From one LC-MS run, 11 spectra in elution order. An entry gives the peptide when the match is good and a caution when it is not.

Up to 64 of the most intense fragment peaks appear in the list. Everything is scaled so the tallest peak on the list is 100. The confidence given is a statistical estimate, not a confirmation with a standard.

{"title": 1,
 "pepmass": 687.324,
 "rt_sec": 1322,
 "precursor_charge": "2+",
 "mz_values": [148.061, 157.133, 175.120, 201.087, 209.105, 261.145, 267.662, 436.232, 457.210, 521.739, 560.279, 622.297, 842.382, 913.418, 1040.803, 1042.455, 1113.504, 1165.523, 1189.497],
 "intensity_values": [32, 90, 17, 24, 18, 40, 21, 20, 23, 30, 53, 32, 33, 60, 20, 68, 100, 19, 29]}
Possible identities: no peptide assigned

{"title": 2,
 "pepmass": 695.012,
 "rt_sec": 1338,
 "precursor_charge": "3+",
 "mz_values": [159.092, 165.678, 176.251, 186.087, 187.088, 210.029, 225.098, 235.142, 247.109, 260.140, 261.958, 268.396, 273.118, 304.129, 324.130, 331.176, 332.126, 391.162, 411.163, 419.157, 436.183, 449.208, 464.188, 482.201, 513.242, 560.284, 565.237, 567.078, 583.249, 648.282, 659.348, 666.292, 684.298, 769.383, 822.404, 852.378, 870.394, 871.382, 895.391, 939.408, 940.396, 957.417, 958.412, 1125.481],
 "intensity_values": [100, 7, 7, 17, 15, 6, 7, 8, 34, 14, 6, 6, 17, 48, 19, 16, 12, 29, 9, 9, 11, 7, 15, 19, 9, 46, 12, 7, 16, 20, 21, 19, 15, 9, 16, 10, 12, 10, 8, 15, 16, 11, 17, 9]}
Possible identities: not identified

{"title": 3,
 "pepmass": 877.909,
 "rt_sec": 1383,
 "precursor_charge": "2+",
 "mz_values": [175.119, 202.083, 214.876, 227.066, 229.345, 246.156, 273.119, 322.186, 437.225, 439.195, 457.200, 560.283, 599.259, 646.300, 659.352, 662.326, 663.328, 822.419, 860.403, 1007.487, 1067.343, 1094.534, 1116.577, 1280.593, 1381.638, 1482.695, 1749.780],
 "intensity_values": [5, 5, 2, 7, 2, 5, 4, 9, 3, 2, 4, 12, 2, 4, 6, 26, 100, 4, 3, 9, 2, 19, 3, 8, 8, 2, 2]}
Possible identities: unassigned

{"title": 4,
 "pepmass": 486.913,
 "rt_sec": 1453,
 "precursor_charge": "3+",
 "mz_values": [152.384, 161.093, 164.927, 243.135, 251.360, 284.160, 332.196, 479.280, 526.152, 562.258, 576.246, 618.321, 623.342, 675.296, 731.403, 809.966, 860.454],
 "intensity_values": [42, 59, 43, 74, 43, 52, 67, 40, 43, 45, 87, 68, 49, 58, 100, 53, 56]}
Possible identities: {"EIFNHSLNEDIK": "tentative"}
Explained peaks:
618.321 y_5
731.403 y_6
243.135 b_2

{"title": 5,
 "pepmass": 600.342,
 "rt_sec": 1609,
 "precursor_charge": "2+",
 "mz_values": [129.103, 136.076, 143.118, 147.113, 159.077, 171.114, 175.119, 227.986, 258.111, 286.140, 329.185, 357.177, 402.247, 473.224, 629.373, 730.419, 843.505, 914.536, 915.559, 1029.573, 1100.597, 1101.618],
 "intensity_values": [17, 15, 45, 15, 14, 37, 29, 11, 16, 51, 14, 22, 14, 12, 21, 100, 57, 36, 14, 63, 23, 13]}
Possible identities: {"GEVALFLVSHK": "fair"}
Explained peaks:
147.113 y_1
843.505 y_7
914.536 y_8
286.140 b_3
357.177 b_4
730.419 b_7
129.103 y_1-H2O
159.077 a_2
329.185 a_4
143.118 int VA-CO
171.114 int VA

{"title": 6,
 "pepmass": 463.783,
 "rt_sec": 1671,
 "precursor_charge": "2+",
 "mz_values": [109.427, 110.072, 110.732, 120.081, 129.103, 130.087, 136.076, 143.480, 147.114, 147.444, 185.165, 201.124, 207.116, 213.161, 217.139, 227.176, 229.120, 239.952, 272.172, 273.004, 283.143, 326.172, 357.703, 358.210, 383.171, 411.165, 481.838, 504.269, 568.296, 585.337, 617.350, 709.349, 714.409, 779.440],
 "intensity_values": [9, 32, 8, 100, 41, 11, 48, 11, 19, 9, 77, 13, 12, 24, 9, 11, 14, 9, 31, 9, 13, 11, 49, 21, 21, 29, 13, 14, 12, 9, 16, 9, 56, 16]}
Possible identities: no reliable match

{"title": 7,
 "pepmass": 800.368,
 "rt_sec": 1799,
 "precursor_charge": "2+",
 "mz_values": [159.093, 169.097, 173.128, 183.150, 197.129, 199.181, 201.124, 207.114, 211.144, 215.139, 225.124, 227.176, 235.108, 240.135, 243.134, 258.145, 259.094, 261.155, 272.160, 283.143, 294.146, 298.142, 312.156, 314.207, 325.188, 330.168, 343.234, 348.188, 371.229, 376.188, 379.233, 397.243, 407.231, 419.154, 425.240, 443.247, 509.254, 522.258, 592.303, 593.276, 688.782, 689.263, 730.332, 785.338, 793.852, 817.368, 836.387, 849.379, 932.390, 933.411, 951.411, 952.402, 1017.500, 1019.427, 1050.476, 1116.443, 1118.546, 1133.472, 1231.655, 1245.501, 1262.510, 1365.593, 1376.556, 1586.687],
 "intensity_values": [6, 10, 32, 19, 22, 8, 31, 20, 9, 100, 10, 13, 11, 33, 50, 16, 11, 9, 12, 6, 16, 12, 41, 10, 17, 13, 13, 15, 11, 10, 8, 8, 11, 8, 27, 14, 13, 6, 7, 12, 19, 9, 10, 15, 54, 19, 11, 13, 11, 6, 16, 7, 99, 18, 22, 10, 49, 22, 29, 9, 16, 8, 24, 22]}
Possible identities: {"YADSIVDTMDLNDK": "fair"}
Explained peaks:
376.188 y_3
836.387 y_7
951.411 y_8
1050.476 y_9
1365.593 y_12
235.108 b_2
933.411 y_8-H2O
419.154 b_4-H2O
207.114 a_2

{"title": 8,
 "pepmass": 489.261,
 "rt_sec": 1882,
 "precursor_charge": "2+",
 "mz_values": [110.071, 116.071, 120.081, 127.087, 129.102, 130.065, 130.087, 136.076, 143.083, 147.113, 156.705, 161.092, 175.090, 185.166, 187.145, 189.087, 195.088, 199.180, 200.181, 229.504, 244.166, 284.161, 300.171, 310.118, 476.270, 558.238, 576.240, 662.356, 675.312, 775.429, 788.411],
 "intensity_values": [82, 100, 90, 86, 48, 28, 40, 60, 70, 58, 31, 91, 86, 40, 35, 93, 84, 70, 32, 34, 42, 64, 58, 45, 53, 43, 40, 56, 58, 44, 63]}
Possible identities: unidentified

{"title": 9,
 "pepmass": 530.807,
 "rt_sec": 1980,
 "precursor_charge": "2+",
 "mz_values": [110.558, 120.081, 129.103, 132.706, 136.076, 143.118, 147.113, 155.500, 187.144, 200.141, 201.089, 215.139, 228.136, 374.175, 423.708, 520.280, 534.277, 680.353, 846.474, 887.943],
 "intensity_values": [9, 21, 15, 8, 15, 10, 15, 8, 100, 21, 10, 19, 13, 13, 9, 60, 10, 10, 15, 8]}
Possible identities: {"TINLVPFEK": "fair"}
Explained peaks:
147.113 y_1
520.280 y_4
846.474 y_7
215.139 b_2
129.103 y_1-H2O
187.144 a_2
200.141 int IN-CO
228.136 int IN
120.081 F immonium

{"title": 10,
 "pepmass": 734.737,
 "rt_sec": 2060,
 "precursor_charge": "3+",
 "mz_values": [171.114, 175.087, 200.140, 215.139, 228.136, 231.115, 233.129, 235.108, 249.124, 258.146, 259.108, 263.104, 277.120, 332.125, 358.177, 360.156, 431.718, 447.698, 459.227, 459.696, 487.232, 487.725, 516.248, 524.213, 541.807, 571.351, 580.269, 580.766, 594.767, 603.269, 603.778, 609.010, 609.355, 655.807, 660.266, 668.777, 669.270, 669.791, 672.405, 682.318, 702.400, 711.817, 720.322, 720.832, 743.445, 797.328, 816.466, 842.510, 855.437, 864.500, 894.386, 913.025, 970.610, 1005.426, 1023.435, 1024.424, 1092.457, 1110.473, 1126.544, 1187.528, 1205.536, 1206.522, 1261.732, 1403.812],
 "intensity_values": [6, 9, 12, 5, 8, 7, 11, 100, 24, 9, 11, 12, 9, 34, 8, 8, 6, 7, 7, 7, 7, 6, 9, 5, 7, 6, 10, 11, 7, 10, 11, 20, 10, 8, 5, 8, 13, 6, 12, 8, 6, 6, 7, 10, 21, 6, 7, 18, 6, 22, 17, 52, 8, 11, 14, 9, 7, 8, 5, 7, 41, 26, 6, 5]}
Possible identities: no reliable match

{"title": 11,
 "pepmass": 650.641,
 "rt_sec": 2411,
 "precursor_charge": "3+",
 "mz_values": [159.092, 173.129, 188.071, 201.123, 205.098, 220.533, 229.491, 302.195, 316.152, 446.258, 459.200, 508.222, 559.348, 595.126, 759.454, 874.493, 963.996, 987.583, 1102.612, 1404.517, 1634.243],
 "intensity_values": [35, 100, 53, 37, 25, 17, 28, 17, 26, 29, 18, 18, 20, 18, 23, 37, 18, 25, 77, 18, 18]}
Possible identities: no peptide assigned

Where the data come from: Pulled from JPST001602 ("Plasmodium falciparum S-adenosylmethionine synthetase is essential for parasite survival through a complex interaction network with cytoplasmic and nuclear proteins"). Sample details: organism: Plasmodium falciparum; strain: NF54; extract: streptavidin pull-down of biotinylated proteins; method: nanoLC-MS/MS Orbitrap Exploris 480 DDA positive mode. Proteins were proteolysed with trypsin. The fragments were produced by HCD.